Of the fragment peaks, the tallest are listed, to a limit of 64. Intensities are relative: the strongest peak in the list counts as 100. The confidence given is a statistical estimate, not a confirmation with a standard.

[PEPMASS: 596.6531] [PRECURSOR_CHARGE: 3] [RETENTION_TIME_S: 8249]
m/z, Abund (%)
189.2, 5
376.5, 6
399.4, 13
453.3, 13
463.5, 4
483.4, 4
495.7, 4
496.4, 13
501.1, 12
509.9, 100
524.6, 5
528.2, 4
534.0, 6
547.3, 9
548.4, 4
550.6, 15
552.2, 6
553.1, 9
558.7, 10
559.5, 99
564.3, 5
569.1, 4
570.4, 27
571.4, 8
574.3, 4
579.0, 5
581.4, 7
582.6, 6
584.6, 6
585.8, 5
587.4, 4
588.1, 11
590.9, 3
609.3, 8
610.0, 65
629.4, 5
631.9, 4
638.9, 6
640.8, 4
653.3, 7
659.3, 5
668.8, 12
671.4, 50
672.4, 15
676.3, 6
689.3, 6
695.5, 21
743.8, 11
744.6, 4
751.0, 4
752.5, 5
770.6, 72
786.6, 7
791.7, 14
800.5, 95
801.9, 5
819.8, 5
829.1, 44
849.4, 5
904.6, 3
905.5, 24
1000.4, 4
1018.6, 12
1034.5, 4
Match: [TMT6plex]-AM[Oxidation]VEN[Deamidated]GGLVTGNPLGI
Posterior probability: 0.98
Lower-ranked matches: -
PTMs: a TMT 6/10/11-plex tag on the N-terminus, oxidation on M2 and deamidation on N5
Precursor error: +2.1 ppm
Cleavages seen: 10 of 15
Protein match: Very long-chain specific acyl-CoA dehydrogenase, mitochondrial (Acadvl, P50544)
Organism: Mus musculus
Order taken from the database: A1-V3, N5-G7, G11-N12
Fragment ions:
y2	189.2
y4	399.4
b7^2	453.3
y5-NH3	496.4
b8-H2O^2	501.1
b8^2	509.9
b3	547.3
b3 13C	548.4
b9-H2O^2	550.6
b9^2	559.5
y6	570.4
y6 13C	571.4
b10^2	610.0
y7	671.4
y7 13C	672.4
b4	676.3
b12^2	695.5
b13^2	743.8
y8	770.6
b14-H2O^2 or b5	791.7
b14^2	800.5
b15^2	829.1
b7	905.5
b8	1018.6

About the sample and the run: Derived from Mus musculus. The digest was prepared with trypsin. The peptide ions were fragmented by CID; the mass spectrometer was Orbitrap Fusion Lumos. MS2 resolution: low (0.5 m/z tolerance).